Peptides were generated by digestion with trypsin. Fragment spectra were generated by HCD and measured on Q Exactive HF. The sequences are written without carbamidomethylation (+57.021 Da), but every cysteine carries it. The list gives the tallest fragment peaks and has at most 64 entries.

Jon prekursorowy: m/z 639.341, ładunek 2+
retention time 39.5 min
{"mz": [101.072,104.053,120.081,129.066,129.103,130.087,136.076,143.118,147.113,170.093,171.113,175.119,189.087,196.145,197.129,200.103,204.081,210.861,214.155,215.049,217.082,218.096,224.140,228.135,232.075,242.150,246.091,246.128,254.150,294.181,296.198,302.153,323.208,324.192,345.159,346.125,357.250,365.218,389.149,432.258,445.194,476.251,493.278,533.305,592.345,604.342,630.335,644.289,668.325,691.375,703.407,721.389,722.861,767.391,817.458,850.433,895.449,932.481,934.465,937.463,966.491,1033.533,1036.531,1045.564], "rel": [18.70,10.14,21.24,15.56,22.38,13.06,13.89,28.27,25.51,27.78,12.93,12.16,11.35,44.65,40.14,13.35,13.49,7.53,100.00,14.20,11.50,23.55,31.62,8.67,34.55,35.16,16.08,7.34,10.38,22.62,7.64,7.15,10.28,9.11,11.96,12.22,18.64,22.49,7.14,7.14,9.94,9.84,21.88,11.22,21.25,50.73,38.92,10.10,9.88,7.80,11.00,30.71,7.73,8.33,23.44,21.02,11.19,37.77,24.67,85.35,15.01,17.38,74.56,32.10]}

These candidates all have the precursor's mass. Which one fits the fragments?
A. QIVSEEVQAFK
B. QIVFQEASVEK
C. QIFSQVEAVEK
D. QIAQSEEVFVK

A fits best. b and y ions matched: 10 for A, 4 for B, 4 for C and 3 for D.

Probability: 99%
Assigned peaks: {"214.155": "a2", "937.463": "y8", "1036.531": "y9", "630.335": "p-H2O^2", "242.150": "b2", "224.140": "b2-H2O", "721.389": "y6", "147.113": "y1", "294.181": "y2", "365.218": "y3", "129.103": "y1-H2O", "493.278": "y4", "592.345": "y5", "120.081": "F immonium", "850.433": "y7", "101.072": "a1", "966.491": "b9-H2O", "200.103": "int(QA)", "130.087": "y1-NH3", "346.125": "int(SEE)", "217.082": "int(SE)", "189.087": "int(SE-CO)", "895.449": "b8-H2O", "323.208": "b3-H2O", "445.194": "int(VSEE)", "668.325": "b6-H2O", "476.251": "y4-NH3", "324.192": "b3-NH3", "228.135": "int(VQ)", "767.391": "b7-H2O"}
Another precursor seems to contribute: NMVDQGYNPLK/2 at m/z 639.81, with b2 246.091, b3 345.159, y3 357.250, y6 691.375, y8 934.465, y9 1033.533